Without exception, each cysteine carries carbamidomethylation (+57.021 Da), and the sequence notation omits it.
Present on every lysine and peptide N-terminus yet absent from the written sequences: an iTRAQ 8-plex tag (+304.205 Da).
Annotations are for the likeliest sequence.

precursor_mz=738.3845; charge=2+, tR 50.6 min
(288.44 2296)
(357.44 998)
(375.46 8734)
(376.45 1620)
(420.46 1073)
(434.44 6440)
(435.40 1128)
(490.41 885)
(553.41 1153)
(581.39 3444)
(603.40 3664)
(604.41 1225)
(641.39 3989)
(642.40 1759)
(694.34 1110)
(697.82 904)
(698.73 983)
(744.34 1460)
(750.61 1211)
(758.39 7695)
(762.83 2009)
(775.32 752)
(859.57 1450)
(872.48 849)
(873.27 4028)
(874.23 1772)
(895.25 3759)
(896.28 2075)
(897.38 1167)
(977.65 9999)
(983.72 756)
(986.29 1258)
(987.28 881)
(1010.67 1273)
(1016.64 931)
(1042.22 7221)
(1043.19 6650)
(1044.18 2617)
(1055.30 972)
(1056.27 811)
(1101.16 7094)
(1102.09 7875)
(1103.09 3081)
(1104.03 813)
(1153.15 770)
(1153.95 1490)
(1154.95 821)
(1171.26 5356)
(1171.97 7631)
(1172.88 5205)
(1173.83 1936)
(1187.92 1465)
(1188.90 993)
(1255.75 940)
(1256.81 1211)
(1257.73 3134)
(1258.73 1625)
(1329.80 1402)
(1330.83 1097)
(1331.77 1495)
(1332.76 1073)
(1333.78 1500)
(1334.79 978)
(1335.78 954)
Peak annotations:
375.46 y3+
376.45 y3+ 13C
434.44 b1+
435.40 b1+ 13C
490.41 y4+
553.41 a2+
581.39 b2+
603.40 y5+
604.41 y5+ 13C
744.34 b3+
873.27 b4+
874.23 b4+ 13C
895.25 y7+
896.28 y7+ 13C
986.29 b5+
987.28 b5+ 13C
1042.22 y8+
Candidate peptides:
  EFYELDLSR: 98%
Formula: C60[13C]7H102N15[15N]O21 | Monoisotopic mass: 1474.7611 Da | Intensity explained: 31% | Bond coverage: 6 of 8 | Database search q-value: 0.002 | Precursor neutral mass: 1474.754 Da

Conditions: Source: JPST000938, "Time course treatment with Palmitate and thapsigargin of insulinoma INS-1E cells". Origin (species): Rattus rattus. Experimental condition: material: INS-1E insulinoma cells; strain: INS-1E. For digestion, trypsin was used. Fragmentation was carried out by CID, with LTQ Orbitrap Velos as the instrument. Low-resolution MS/MS; allow 0.5 m/z on fragment masses.